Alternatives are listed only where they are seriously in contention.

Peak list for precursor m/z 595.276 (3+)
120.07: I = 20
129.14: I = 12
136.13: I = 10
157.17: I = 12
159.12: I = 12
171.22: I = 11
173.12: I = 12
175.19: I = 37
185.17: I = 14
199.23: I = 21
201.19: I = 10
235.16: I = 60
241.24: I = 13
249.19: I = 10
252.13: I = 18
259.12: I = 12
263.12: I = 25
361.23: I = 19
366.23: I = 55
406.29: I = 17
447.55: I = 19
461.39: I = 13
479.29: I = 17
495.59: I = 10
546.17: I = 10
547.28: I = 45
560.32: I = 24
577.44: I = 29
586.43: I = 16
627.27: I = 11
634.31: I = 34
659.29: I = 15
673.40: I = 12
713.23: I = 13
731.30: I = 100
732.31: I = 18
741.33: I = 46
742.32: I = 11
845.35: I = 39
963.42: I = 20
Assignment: DFLNHNPTNPSWADR 99%
PTMs: none
Elemental formula: C78H110N24O25
Calculated monoisotopic mass: 1782.8074 Da
Explained intensity: 62%
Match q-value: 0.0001
Measured neutral mass: 1782.806 Da
Assigned peaks:
mz,ion
120.07,imm. F
157.17,y1-H2O
159.12,imm. W
175.19,y1
235.16,a2
263.12,b2
361.23,y3
366.23,y6++
461.39,b8-H2O++
547.28,y4
627.27,b5
634.31,y5
731.30,y6
732.31,y6 isotope
741.33,b6
742.32,b6 isotope
845.35,y7

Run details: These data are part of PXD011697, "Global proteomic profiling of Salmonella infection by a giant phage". Sample source (organism): Salmonella phage SPN3US. Sample conditions: material: cells; medium: M9CA medium with glucose. Cleavage enzyme: trypsin. Source instrument: Orbitrap Fusion Lumos. Fragment m/z values are accurate only to about 0.5.